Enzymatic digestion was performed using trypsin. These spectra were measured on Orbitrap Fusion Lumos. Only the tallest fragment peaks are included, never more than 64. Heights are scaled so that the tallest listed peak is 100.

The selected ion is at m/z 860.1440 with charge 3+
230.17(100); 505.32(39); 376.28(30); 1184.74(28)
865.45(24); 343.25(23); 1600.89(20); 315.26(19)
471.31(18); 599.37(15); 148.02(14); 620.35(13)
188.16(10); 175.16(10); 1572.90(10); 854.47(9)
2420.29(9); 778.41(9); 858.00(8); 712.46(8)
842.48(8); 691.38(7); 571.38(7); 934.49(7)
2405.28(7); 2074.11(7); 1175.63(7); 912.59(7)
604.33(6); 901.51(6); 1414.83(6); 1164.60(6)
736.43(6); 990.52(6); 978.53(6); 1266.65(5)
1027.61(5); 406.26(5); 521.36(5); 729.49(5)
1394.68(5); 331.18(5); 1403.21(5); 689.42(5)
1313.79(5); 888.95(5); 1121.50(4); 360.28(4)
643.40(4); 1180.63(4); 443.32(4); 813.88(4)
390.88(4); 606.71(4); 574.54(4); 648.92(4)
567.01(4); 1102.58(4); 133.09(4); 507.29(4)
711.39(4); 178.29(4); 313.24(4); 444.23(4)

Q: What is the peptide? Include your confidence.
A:
1. (tmt)-LQQLK(tmt)DETGELSSADEK(tmt) (high, 99%)

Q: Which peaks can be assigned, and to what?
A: 230.17: whole tag, 505.32: y2, 376.28: y1, 1184.74: b6, 865.45: y6, 343.25: b1, 1600.89: b10, 315.26: a1, 471.31: b2, 599.37: b3, 620.35: y3, 1572.90: a10, 854.47: precursor-NH3^3, 778.41: y5, 712.46: b4, 691.38: y4, 571.38: a3, 2074.11: b15, 1414.83: b8, 1164.60: y9, 736.43: b9^2, 990.52: y14^2, 978.53: y7, 1394.68: y11, 1313.79: b7, 443.32: a2

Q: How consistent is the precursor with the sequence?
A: Calculation gives m/z 860.1441, hence an error of -0.2 ppm.

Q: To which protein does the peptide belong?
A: Regulator of nonsense transcripts 1 (Upf1, Q9EPU0), residues 583 to 599.